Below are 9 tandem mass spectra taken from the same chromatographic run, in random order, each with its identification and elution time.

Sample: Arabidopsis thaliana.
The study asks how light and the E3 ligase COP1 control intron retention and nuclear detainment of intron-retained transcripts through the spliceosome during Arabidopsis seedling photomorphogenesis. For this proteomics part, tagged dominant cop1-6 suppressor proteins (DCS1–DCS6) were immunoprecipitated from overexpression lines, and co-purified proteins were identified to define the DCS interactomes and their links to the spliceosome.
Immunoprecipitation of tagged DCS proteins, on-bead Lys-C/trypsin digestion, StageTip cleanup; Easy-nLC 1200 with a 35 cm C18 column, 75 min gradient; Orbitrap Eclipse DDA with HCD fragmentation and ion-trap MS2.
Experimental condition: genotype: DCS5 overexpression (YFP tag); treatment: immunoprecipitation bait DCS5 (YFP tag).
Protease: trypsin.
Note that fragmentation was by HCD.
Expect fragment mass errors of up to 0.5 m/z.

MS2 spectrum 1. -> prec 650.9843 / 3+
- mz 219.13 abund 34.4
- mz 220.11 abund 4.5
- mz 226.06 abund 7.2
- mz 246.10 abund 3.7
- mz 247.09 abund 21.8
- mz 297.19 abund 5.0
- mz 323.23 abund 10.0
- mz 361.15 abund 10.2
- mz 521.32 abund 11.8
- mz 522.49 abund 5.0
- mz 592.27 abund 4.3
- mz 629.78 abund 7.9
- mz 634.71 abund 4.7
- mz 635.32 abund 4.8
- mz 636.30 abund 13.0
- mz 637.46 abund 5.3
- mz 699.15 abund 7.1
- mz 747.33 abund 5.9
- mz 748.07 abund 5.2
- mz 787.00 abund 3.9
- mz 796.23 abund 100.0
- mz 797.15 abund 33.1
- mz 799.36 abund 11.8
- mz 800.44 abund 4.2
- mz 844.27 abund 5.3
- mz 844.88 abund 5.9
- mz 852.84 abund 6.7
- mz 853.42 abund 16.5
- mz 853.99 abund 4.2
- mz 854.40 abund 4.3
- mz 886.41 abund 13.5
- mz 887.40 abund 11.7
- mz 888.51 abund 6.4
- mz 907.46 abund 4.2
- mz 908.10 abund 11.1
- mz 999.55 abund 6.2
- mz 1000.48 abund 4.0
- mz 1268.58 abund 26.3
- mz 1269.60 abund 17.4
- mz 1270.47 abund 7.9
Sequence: M(+15.99)VNPPKPGDISYDQFAR (prob. 0.99)
Interpreted peaks: a2 = 219.13, y2 = 246.10, b2 = 247.09, b3 = 361.15, y4 = 521.32, y4 13C = 522.49, y11^2 = 634.71, y5 = 636.30, y5 13C = 637.46, y13^2 = 747.33, y14-H2O^2 = 787.00, y14^2 = 796.23, y6 = 799.36, y6 13C = 800.44, y15^2 = 852.84, y7 = 886.41, y8 = 999.55, y8 13C = 1000.48, y11 = 1268.58, y11 13C = 1269.60
RT (min): 48.9

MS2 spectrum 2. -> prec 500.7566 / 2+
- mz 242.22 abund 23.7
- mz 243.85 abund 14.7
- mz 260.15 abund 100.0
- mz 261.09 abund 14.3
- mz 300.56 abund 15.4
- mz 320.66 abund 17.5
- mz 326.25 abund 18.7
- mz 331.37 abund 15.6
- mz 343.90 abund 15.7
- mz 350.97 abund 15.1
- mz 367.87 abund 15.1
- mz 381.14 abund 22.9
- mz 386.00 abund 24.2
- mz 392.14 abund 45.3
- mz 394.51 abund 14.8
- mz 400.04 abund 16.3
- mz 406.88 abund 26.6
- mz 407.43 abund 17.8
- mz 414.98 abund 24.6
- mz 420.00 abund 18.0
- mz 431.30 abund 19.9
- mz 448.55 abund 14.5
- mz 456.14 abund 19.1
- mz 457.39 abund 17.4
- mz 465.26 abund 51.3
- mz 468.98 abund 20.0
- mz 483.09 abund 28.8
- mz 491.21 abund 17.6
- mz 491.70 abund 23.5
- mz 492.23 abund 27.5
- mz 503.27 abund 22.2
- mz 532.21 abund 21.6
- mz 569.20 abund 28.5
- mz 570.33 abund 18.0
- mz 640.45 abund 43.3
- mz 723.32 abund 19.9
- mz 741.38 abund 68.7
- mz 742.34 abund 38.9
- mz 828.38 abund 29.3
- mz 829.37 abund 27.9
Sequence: ATSTHAGDIK (prob. 0.99)
Interpreted peaks: y2-H2O = 242.22, y2 or b3 = 260.15, y6^2 = 320.66, y9^2 = 465.26, p-H2O^2 = 491.70, y5 = 503.27, b6 = 569.20, y6 = 640.45, b8-H2O or y7-H2O = 723.32, y7 = 741.38, y7 13C = 742.34, y8 = 828.38
RT (min): 16.2

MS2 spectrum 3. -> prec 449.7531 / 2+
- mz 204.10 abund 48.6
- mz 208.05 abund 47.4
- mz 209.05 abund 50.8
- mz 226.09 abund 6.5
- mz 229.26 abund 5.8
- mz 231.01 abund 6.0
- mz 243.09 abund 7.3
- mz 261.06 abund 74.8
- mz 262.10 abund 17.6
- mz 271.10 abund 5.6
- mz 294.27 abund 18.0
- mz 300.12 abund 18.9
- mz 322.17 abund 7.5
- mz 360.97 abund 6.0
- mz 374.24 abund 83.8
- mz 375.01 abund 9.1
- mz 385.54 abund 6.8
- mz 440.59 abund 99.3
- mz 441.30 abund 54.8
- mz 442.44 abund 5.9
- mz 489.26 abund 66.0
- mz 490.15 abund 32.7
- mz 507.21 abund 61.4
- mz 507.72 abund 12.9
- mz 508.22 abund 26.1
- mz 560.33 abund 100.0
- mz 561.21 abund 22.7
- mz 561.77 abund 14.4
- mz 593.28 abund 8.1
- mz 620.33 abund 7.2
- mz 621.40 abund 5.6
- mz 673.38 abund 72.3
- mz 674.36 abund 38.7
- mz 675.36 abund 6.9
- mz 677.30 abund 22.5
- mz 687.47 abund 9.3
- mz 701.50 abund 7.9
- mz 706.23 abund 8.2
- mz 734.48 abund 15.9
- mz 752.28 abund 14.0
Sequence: QPLADIGGK (prob. 0.99)
Interpreted peaks: y2 = 204.10, b2-H2O = 208.05, b2-NH3 = 209.05, b2 = 226.09, y3-H2O = 243.09, y3 = 261.06, b3-NH3 = 322.17, y4 = 374.24, p-H2O^2 = 440.59, y5 = 489.26, b5-H2O = 507.21, y6 = 560.33, y6 13C = 561.21, b6-H2O = 620.33, y7 = 673.38, y7 13C = 674.36, b7-H2O = 677.30, b8-H2O = 734.48
RT (min): 34.2

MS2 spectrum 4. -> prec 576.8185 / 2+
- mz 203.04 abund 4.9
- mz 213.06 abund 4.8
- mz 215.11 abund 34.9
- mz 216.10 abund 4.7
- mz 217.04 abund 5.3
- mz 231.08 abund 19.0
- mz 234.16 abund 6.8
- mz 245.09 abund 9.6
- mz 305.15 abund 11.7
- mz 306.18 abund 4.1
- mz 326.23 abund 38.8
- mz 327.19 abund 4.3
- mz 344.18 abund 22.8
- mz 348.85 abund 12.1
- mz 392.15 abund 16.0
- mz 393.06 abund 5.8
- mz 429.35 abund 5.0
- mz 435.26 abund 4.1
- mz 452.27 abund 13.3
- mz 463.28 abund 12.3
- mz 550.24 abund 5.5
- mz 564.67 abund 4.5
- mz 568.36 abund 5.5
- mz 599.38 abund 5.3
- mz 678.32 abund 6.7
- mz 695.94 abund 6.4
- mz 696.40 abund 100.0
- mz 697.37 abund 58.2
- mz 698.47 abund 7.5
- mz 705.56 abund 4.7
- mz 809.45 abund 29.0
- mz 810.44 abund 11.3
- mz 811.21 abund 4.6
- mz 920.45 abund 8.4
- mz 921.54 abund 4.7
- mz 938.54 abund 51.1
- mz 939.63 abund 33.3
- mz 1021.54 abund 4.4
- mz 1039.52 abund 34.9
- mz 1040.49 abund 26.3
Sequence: ITELPFFASK (prob. 0.99)
Interpreted peaks: b2 = 215.11, y2-NH3 = 217.04, y2 = 234.16, y3 = 305.15, b3-H2O = 326.23, b3 = 344.18, y6^2 = 348.85, a4 = 429.35, y4-NH3 = 435.26, y4 = 452.27, y5 = 599.38, y6-H2O = 678.32, y6 = 696.40, y6 13C = 697.37, y7 = 809.45, y7 13C = 810.44, y8-H2O = 920.45, y8 = 938.54, y8 13C = 939.63, y9-H2O = 1021.54, y9 = 1039.52, y9 13C = 1040.49
RT (min): 66.3

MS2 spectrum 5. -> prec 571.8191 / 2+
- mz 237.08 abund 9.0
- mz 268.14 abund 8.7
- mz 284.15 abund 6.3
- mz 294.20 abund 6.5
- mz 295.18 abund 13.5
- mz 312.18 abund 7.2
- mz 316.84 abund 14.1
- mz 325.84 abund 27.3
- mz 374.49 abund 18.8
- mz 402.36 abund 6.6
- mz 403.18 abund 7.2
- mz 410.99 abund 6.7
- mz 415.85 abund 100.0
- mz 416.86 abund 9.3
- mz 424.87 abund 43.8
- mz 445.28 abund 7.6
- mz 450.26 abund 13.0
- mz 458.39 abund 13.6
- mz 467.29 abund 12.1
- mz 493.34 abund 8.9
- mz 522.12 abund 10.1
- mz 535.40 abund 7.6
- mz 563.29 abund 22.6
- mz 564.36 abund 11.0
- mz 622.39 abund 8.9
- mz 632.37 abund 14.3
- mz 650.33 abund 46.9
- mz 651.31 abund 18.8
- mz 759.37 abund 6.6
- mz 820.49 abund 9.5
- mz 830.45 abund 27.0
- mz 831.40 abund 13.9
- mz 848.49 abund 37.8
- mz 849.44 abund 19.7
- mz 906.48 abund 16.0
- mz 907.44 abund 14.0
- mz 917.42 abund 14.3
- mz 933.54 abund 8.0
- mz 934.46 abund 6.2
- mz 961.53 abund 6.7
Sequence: RGVHLSPTIY (prob. 0.99)
Interpreted peaks: y2 or b3-H2O = 295.18, b6^2 = 325.84, y7^2 = 415.85, b8^2 = 424.87, b4 = 450.26, y4 = 493.34, a5 = 535.40, a6 = 622.39, b6-H2O = 632.37, b6 = 650.33, b6 13C = 651.31, a8 = 820.49, y7 = 830.45, y7 13C = 831.40, b8 = 848.49, b8 13C = 849.44, a9 = 933.54, b9 = 961.53
RT (min): 41.0

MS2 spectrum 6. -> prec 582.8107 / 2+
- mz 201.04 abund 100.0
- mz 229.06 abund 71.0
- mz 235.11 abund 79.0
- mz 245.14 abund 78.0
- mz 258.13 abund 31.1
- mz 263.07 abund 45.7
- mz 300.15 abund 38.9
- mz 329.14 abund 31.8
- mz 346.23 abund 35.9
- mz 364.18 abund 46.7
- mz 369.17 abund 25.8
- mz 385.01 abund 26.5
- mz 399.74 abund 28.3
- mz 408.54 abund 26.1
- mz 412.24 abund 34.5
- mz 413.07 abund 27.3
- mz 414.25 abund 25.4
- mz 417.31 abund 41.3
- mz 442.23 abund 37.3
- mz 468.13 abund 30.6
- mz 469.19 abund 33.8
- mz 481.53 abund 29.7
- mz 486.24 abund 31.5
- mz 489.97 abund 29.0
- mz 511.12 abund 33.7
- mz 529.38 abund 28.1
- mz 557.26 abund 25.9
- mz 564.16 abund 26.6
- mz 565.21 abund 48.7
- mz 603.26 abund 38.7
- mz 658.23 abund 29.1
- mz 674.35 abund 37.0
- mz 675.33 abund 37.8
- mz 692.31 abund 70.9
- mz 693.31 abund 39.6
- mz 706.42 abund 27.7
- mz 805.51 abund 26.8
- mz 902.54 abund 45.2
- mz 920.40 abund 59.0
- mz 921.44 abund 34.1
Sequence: VYTAGEAIDLL (prob. 0.98)
Interpreted peaks: a2 = 235.11, y2 = 245.14, b2 = 263.07, b3-H2O = 346.23, b3 = 364.18, b6-H2O = 603.26, b7 = 692.31, b7 13C = 693.31, b8 = 805.51, y9 = 902.54, b9 = 920.40, b9 13C = 921.44
RT (min): 73.3

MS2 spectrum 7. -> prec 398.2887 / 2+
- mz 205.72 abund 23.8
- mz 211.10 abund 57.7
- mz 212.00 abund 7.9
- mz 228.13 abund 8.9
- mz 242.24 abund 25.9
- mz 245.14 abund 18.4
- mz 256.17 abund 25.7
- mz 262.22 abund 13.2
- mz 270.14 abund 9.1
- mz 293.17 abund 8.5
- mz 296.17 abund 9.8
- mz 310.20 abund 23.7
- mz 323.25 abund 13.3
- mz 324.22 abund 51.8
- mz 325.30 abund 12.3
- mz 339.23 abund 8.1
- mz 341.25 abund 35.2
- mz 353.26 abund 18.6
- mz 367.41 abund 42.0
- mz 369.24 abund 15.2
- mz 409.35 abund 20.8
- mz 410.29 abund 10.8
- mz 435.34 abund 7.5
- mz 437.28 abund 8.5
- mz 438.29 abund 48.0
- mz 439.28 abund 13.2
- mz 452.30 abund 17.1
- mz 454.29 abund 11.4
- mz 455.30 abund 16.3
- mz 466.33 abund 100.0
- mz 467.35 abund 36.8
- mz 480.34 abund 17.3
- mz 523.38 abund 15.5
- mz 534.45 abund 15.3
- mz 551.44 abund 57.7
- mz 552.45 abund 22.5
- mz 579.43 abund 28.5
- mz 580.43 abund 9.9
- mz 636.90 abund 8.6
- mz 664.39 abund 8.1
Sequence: KVILPII (prob. 0.85) or KVLIPIL (prob. 0.05) or KVLLPLL (prob. 0.05)
The I/L forms fit the peaks equally well.
Interpreted peaks (best match): b2-NH3 = 211.10, b2 = 228.13, y2 = 245.14, b3-H2O = 323.25, y3-H2O or b3-NH3 = 324.22, b3 = 341.25, b4-NH3 or y4-H2O = 437.28, b4 = 454.29, y4 = 455.30, b5-NH3 = 534.45, b5 = 551.44, b5 13C = 552.45, b6 = 664.39
RT (min): 67.8

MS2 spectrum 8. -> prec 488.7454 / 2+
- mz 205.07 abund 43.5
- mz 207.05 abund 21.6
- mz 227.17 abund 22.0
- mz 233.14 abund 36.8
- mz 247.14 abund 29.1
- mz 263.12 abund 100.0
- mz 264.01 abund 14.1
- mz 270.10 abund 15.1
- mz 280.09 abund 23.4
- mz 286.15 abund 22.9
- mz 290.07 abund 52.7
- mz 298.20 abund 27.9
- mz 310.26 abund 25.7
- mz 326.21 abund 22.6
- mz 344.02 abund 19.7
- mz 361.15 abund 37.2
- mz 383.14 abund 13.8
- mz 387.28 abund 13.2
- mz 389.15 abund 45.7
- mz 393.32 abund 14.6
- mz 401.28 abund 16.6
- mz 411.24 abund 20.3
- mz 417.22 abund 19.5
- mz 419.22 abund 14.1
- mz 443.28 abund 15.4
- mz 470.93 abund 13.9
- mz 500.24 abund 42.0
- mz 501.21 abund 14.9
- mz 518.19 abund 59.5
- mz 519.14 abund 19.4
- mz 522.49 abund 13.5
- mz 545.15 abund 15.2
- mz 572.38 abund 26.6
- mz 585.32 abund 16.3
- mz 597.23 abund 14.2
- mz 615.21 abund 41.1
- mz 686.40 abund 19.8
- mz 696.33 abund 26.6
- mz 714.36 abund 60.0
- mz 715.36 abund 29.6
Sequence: TMGVEPVIM (prob. 0.99)
Interpreted peaks: a2 = 205.07, b2 = 233.14, y2 = 263.12, b3 = 290.07, b4 = 389.15, b5 = 518.19, b5 13C = 519.14, b6-H2O = 597.23, b6 = 615.21, b7-H2O = 696.33, b7 = 714.36, b7 13C = 715.36
RT (min): 64.9

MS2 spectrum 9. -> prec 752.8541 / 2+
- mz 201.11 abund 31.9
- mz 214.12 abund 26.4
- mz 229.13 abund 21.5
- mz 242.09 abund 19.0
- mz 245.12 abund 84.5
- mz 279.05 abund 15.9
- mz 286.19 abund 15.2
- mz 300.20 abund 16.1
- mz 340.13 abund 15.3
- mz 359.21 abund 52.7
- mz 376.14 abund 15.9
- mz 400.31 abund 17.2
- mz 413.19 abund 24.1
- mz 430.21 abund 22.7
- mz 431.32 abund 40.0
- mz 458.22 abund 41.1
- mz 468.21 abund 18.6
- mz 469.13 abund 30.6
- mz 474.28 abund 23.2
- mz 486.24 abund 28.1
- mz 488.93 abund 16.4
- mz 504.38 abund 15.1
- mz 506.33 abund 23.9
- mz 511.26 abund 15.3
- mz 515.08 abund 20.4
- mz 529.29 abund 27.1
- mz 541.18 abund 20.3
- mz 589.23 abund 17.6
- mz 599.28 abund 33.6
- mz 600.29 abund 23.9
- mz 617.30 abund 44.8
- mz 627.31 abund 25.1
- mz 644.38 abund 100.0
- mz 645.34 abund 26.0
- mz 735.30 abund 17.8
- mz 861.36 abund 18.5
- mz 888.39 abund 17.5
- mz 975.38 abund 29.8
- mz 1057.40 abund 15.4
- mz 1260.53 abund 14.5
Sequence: QIDEMPM(+15.99)NVADLI (prob. 0.99)
Interpreted peaks: a2 = 214.12, b2 = 242.09, y2 = 245.12, b3-NH3 = 340.13, y4-H2O = 413.19, y4 = 431.32, a4 = 458.22, b4-H2O = 468.21, b4-NH3 = 469.13, b4 = 486.24, a5 = 589.23, b5-H2O = 599.28, b5 = 617.30, y6-NH3 = 627.31, y6 = 644.38, y6 13C = 645.34, b7 = 861.36, y8 = 888.39, b8 = 975.38, b9-NH3 = 1057.40, b11 = 1260.53
RT (min): 76.1